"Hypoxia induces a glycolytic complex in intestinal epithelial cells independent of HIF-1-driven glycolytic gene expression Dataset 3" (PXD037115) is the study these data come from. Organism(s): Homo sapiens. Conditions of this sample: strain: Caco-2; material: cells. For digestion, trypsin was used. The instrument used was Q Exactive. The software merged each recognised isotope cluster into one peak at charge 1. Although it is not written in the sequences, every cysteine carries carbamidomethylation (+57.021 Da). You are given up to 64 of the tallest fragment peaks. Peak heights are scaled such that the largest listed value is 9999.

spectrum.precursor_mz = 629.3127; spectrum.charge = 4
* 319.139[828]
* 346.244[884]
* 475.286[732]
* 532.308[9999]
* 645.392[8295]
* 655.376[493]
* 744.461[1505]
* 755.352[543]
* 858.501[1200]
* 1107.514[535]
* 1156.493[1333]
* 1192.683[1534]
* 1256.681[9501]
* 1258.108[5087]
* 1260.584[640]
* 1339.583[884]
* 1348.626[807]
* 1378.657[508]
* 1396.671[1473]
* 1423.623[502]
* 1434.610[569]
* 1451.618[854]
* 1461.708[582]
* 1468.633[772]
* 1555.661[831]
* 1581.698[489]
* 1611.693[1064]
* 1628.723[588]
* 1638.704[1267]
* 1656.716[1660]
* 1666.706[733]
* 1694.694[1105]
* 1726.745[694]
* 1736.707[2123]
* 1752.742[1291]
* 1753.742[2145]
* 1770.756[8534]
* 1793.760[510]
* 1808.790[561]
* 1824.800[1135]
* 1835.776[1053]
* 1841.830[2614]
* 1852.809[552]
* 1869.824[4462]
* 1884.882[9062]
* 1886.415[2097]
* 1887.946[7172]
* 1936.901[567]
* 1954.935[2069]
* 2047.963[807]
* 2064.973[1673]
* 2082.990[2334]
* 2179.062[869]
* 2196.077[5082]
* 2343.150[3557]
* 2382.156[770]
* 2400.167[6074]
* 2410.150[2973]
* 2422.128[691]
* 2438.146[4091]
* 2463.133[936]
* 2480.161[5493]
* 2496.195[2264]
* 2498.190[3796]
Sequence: NGFIQSLKDDPSQSTNVLGEAKK, carrying a potassium ion in place of a proton (+37.956 Da) at an undetermined site, probability 90%
Organism: Staphylococcus aureus
Precursor neutral mass: 2513.222 Da
Fragment annotation:
346.244 → y_3
475.286 → y_4
532.308 → y_5
645.392 → y_6
744.461 → y_7
858.501 → y_8
1954.935 → y_18
2082.990 → y_19
2196.077 → y_20
2343.150 → y_21
2400.167 → y_22
319.139 → b_3
1156.493 → b_10
1468.633 → b_13
1555.661 → b_14
1656.716 → b_15
1770.756 → b_16
1869.824 → b_17
1936.901 → y_18-18
2064.973 → y_19-18
2179.062 → y_20-17
2382.156 → y_22-18
1451.618 → b_13-17
1638.704 → b_15-18
1752.742 → b_16-18
1753.742 → b_16-17
1852.809 → b_17-17
1628.723 → a_15
1841.830 → a_17